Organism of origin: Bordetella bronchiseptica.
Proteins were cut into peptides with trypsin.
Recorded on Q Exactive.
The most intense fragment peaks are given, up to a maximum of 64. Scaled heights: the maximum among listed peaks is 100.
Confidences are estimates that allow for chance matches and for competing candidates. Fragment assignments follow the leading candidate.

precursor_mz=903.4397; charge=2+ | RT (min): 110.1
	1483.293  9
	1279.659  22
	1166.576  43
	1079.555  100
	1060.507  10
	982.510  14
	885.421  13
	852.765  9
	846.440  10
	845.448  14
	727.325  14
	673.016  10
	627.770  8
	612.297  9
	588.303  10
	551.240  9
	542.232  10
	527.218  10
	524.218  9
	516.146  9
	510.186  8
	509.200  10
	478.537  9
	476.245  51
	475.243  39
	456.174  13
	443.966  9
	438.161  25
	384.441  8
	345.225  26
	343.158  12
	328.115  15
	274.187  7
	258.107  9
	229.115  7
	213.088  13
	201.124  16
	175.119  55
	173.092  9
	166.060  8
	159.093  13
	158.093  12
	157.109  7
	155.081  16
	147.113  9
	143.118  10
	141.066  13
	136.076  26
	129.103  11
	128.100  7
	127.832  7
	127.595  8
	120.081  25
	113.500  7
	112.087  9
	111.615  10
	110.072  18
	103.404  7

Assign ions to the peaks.
imm(H)	110.07
imm(R-NH3)	112.09
internal GP	155.08
y1-H2O+	157.11
y1-NH3+	158.09
y1+	175.12
internal LS	201.12
internal PD	213.09
internal PDD	328.12
y3+	345.23
b5-H2O+	438.16
b5+	456.17
b6-H2O+	509.20
b6+	527.22
y5+	588.30
b8+	727.33
y8+	845.45
y9+	982.51
y10+	1079.56
y11+	1166.58
y12+	1279.66

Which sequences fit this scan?
AGPDDALSPHSAVQDVAR
ID confidence: high, 99%

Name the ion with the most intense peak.
For m/z 1079.555, the assignment is y10+: the last 10 residues (PHSAVQDVAR), charge 1+.

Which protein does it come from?
Orotate phosphoribosyltransferase (pyrE, Q7WEU9), residues 166 to 183.

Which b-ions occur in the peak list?
b5, b6 and b8.

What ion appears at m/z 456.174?
The ion b5+ accounts for m/z 456.174: the first 5 residues (AGPDD), charge 1+.